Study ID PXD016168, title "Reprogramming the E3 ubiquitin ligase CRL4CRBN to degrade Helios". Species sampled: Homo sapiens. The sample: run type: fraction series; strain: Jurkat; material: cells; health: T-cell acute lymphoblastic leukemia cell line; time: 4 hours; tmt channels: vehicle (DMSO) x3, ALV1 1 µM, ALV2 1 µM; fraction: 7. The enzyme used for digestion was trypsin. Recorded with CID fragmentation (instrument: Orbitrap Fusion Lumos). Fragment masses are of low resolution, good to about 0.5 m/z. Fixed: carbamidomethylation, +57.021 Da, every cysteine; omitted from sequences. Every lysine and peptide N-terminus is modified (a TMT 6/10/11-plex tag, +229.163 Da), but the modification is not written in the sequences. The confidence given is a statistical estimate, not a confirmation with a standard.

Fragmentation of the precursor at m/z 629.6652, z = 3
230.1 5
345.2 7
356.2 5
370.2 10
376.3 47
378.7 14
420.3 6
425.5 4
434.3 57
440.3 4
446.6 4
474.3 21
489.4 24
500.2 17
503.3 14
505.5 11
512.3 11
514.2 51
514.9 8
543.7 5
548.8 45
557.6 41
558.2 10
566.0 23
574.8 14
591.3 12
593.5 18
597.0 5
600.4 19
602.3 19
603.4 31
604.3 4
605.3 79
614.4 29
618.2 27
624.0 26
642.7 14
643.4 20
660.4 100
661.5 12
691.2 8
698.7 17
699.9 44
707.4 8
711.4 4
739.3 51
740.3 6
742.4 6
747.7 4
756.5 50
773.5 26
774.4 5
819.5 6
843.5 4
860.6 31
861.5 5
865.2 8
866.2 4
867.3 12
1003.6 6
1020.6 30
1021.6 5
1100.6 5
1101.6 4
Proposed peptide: DEQHQCSLGNLK
Certainty: 0.99
Next best: none close
Modifications: only the fixed ones | Molecular formula: C73[13C]8H133N21[15N]2O26S | Matched intensity: 80% | Protein: Extended synaptotagmin-2 (ESYT2, A0FGR8) | Order not shown by the fragments: none
Peak assignments: 376.3 y1 | 489.4 y2 | 603.4 y3 | 660.4 y4 | 773.5 y5 | 860.6 y6 | 1020.6 y7 | 574.8 y8++ | 707.4 y10++ | 345.2 b1 | 474.3 b2 | 602.3 b3 | 739.3 b4 | 370.2 b4++ | 867.3 b5 | 434.3 b5++ | 514.2 b6++ | 557.6 b7++ | 614.4 b8++ | 642.7 b9++ | 699.9 b10++ | 756.5 b11++ | 843.5 y6-NH3 | 1003.6 y7-NH3 | 566.0 y8-H2O++ | 505.5 b6-H2O++ | 548.8 b7-H2O++ | 605.3 b8-H2O++ | 711.4 a4 | 643.4 y9++ or y4-NH3 | 624.0 precursor-H2O+++ | 604.3 y3 iso1 | 661.5 y4 iso1 | 740.3 b4 iso1 | 774.4 y5 iso1 | 861.5 y6 iso1 | 1021.6 y7 iso1